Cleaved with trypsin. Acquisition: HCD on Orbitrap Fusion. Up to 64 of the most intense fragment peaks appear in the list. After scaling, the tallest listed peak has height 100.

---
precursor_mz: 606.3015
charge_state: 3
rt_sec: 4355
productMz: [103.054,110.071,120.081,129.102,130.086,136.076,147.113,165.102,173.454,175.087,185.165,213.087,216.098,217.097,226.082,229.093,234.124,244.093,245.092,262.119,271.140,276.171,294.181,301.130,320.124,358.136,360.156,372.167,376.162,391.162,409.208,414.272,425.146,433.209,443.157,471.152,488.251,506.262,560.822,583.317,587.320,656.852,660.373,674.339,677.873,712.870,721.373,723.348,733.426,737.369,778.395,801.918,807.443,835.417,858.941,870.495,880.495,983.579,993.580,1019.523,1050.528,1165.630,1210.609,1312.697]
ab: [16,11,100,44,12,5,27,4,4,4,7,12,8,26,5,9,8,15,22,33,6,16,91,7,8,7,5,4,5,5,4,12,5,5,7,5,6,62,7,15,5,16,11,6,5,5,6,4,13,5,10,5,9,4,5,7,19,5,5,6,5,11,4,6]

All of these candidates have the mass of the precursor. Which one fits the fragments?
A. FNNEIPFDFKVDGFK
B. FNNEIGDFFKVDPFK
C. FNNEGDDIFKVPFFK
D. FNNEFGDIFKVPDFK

FNNEFGDIFKVPDFK, candidate D.

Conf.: 99%
Peak identities:
- 120.081: immonium F
- 129.102: y1-H2O
- 130.086: y1-NH3
- 147.113: y1
- 213.087: int(PD)
- 216.098: int(NE-CO)
- 226.082: int(NE-H2O)
- 229.093: int(NN)
- 234.124: a2
- 244.093: int(NE)
- 245.092: b2-NH3
- 262.119: b2
- 276.171: y2-H2O
- 294.181: y2
- 320.124: int(FGD)
- 358.136: int(NNE)
- 360.156: int(PDF)
- 376.162: b3
- 391.162: int(NEF)
- 409.208: y3
- 433.209: int(FGDI)
- 488.251: y4-H2O
- 506.262: y4
- 583.317: y10++
- 587.320: y5-H2O
- 656.852: y11++
- 721.373: y12++
- 733.426: y6
- 778.395: y13++
- 835.417: y14++
- 880.495: y7
- 993.580: y8
- 1165.630: y10
- 1312.697: y11